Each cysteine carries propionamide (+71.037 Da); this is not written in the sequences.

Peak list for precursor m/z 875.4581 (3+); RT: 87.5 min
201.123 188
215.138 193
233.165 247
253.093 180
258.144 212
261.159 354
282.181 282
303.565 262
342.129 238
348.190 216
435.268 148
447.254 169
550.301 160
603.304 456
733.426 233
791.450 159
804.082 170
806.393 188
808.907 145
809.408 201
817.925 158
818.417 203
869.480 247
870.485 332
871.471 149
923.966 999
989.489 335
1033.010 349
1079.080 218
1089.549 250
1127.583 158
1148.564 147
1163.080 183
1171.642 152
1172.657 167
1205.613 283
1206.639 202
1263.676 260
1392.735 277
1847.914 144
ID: VSIFLSMPDEIETEEIIKDIFR, probability 90%
Formula: C119H190N26O38S; Precursor error: +2.7 ppm; Explained intensity: 44%; Bond coverage: 10 of 21; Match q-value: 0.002; Source protein: 5-formyltetrahydrofolate cyclo-ligase (MTHFS, Q1RMT3); Precursor neutral mass: 2623.352 Da
Peak assignments:
| m/z | ion |
|---|---|
| 282.181 | b3-H2O |
| 342.129 | internal-PDE |
| 348.190 | internal-SIF |
| 435.268 | y3 |
| 447.254 | b4 |
| 550.301 | y4 |
| 809.408 | y13-NH3^2 |
| 817.925 | y13^2 |
| 923.966 | y15^2 |
| 989.489 | y16^2 |
| 1033.010 | y17^2 |
| 1089.549 | y18^2 |
| 1163.080 | y19^2 |
| 1263.676 | y10 |
| 1392.735 | y11 |

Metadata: The sample was sourced from Bos taurus. Digestion: trypsin. The mass spectrometer was Q Exactive HF.